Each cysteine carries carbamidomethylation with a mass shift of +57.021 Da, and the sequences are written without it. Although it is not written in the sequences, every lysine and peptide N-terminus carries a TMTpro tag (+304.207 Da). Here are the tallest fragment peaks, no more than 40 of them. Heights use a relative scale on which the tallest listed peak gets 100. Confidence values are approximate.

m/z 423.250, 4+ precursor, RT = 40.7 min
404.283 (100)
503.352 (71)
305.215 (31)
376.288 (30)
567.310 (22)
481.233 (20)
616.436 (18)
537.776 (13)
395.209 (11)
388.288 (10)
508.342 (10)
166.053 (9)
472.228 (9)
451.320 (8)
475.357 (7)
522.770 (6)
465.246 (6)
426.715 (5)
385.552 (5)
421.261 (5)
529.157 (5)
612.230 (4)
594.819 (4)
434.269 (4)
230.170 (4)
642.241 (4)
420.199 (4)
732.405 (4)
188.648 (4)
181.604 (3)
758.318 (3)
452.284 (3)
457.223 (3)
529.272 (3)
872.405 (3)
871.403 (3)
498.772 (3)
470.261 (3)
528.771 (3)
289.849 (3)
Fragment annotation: 404.283 [b1] | 503.352 [b2] | 305.215 [whole tag] | 376.288 [a1] | 481.233 [y7++] | 616.436 [b3] | 537.776 [y8++] | 508.342 [y2] | 472.228 [y7-H2O++] | 451.320 [y1] | 475.357 [a2] | 529.272 [y8-H2O++ isotope] | 528.771 [y8-H2O++]
Assignment: VVLIGDSGVGK and a calcium ion in place of two protons (+37.947 Da), position not fixed by the fragments - 0.90
Neutral mass: 1688.971 Da

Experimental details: Sampled organism(s): Mus musculus. The sample: multiplex: pooled TMTpro-16plex channels of mixed experimental conditions. The peptides come from proteins digested with trypsin. Note that the data were acquired on Orbitrap Eclipse with HCD fragmentation.